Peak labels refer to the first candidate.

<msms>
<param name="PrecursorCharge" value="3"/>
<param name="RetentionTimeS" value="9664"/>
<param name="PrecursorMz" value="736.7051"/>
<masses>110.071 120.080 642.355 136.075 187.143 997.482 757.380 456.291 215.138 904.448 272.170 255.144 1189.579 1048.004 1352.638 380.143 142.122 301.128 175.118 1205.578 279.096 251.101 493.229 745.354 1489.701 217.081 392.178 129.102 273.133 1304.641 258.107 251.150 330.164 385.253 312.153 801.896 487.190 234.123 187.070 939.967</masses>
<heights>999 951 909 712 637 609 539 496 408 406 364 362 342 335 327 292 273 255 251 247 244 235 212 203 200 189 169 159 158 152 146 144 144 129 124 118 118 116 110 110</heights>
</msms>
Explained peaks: [(175.118, "y1"), (272.170, "y2"), (385.253, "y3"), (456.291, "y4"), (642.355, "y6"), (757.380, "y7"), (904.448, "y8"), (1189.579, "y11"), (1352.638, "y12"), (1489.701, "y13"), (745.354, "y13++"), (801.896, "y14++"), (939.967, "y16++"), (997.482, "y17++"), (1048.004, "y18++"), (215.138, "b2"), (330.164, "b3"), (493.229, "b4"), (1205.578, "b10"), (1304.641, "b11"), (255.144, "y2-NH3"), (312.153, "b3-H2O"), (187.143, "a2"), (187.070, "int GE"), (217.081, "int TD"), (251.101, "int DY-CO"), (251.150, "int IH"), (258.107, "int GEA"), (273.133, "int HY-CO"), (279.096, "int DY"), (301.128, "int HY"), (380.143, "int TDY"), (392.178, "int DYI"), (487.190, "int HYGE"), (110.071, "imm(H)"), (120.080, "imm(F)"), (136.075, "imm(Y)")]
First choice: ITDYIIHYGEVFDGEALPR
Confidence: firm
Calculated mass: 2207.0899 Da
Precursor mass error: +1.6 ppm
Intensity explained: 96%
Bonds covered: 16 of 18
Source protein: Uncharacterized protein (Bma-dig-1, A0A4E9F4E4)
Location: 1321-1339
Species: Brugia malayi
Measured neutral mass: 2207.093 Da

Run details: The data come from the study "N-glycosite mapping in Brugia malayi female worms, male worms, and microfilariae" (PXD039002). Species: Brugia malayi. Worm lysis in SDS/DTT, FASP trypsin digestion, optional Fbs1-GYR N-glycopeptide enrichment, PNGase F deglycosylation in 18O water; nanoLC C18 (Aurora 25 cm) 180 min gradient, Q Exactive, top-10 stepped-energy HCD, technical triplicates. Protease for the digest: trypsin. Which instrument? Q Exactive.